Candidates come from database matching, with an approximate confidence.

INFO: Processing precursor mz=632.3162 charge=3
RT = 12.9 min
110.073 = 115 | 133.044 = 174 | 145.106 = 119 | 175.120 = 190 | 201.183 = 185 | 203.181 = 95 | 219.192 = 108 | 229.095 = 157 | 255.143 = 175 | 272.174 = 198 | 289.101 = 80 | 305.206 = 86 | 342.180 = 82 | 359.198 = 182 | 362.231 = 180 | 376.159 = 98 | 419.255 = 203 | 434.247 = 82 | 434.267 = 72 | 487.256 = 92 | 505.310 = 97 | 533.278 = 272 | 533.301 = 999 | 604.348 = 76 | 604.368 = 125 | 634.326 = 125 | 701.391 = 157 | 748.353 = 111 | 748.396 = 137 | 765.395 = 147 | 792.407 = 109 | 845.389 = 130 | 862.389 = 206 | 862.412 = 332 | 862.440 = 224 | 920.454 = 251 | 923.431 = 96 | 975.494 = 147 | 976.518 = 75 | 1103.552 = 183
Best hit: [+304.2054]-GGNVC[+57.0215]QINNFQSPR [0.99]
Mods: an iTRAQ 8-plex tag on the N-terminus and carbamidomethylation on C5; Formula: C72[13C]7H127N26[15N]O25S; Intensity explained: 59%; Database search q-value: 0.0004; Protein: Subtilisin-like protease (Ahy_A04g017838, A0A445DC98); Taxon: Arachis hypogaea; Measured neutral mass: 1893.927 Da
Annotated peaks: imm. C(cam) = 133.044 | y1 = 175.120 | y2-NH3 = 255.143 | y2 = 272.174 | y3-NH3 = 342.180 | y3 = 359.198 | b1 = 362.231 | internal NNF = 376.159 | b2 = 419.255 | y4 = 487.256 | a3 = 505.310 | b3 = 533.301 | y5 = 634.326 | b5 = 792.407 | y7-NH3 = 845.389 | y7 = 862.412 | b6 = 920.454 | y8 = 975.494 | y9 = 1103.552

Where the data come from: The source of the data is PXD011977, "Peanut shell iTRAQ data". Source organism: Arachis hypogaea. Sample conditions: run type: fraction series; material: shell; extract: high-pH reversed-phase peptide fraction; itraq channels: mixed treatment conditions. Proteins were digested with trypsin. Spectra from TripleTOF 5600.